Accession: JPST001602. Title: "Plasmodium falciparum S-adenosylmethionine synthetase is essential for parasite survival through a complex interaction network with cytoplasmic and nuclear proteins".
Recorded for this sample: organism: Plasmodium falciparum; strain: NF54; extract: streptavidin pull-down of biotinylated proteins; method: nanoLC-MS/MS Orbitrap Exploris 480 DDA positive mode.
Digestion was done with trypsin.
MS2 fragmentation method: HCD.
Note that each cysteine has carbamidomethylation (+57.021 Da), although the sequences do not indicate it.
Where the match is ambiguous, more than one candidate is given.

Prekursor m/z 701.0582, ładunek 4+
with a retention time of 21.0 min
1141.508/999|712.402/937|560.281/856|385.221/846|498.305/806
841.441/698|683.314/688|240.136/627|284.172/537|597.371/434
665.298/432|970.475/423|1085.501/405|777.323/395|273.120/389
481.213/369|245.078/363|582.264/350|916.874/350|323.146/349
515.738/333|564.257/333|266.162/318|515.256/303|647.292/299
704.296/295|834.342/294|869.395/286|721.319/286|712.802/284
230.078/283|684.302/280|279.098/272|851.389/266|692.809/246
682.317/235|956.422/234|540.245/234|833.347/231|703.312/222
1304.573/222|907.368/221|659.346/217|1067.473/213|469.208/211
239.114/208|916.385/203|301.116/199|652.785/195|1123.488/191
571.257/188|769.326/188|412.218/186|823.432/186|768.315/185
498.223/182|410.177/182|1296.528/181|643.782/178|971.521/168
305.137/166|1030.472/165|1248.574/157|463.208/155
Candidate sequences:
1. EKNDAYMKEEGEEYDEEDVITHK [99%]
PTMs: none; Elemental formula: C118H177N29O48S; Calculated mass: 2800.2021 Da; Mass error: +0.6 ppm; Share of listed intensity explained: 50%; Bond coverage: 11 of 22; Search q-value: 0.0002; Residues the ladder does not order: E1-Y6, M7-E12, H22-K23
What each peak is:
mz,ion
230.078,int ND
239.114,int TH
240.136,b2-18
245.078,int DE
266.162,y2-18
279.098,int YD
284.172,y2
301.116,int NDA
385.221,y3
412.218,y7-18^2
469.208,b4-18
498.305,y4
540.245,b5-18
597.371,y5
703.312,b6-18
704.296,b6-17
712.402,y6
712.802,b12^2
721.319,b6
768.315,b13-18^2
777.323,b13^2
823.432,y7-18
834.342,b7-18
841.441,y7
907.368,b15-18^2
916.385,b15^2
970.475,y8
1085.501,y9
1248.574,y10